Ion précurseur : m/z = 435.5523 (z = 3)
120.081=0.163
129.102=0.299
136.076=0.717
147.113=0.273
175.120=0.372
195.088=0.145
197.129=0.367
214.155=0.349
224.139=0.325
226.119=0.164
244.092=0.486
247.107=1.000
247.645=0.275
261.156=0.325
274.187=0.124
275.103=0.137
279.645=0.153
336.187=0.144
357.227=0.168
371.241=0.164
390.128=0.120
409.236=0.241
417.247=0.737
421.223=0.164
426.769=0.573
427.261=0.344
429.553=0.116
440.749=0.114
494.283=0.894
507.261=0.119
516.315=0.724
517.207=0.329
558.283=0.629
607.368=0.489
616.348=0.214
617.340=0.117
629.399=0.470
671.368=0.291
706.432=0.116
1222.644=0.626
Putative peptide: QYDQVLHM(+15.99)VR (prob. 0.99)
Mods: oxidation on M8 | Chemical formula: C56H89N17O17S | Matched intensity: 39% | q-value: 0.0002 | Order not fixed by the main ion series: Q1-Y2, D3-V5
Matched peaks:
120.081=0.163 ?
129.102=0.299 ?
136.076=0.717 immonium Y
147.113=0.273 ?
175.120=0.372 y1
195.088=0.145 ?
197.129=0.367 ?
214.155=0.349 ?
224.139=0.325 ?
226.119=0.164 ?
244.092=0.486 ?
247.107=1.000 ?
247.645=0.275 y4-CH4SO++
261.156=0.325 ?
274.187=0.124 y2
275.103=0.137 b2-NH3
279.645=0.153 y4++
336.187=0.144 y5++
357.227=0.168 y3-CH4SO
371.241=0.164 ?
390.128=0.120 b3-NH3
409.236=0.241 ?
417.247=0.737 ?
421.223=0.164 y3
426.769=0.573 ?
427.261=0.344 ?
429.553=0.116 precursor-H2O+++
440.749=0.114 ?
494.283=0.894 y4-CH4SO
507.261=0.119 y8++
516.315=0.724 ?
517.207=0.329 b4-H2O
558.283=0.629 y4
607.368=0.489 y5-CH4SO
616.348=0.214 ?
617.340=0.117 ?
629.399=0.470 ?
671.368=0.291 y5
706.432=0.116 y6-CH4SO
1222.644=0.626 ?

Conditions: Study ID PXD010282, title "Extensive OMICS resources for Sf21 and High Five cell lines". Species in the dataset: Spodoptera frugiperda and Trichoplusia ni. The sample: strain: High Five; material: cells; extract: tryptic peptides, high pH reversed-phase prefractionated; method: MaxQuant Andromeda peak list, HCD FTMS. For digestion, trypsin was used. Fragments with a clear isotope pattern were recalculated as singly charged ions.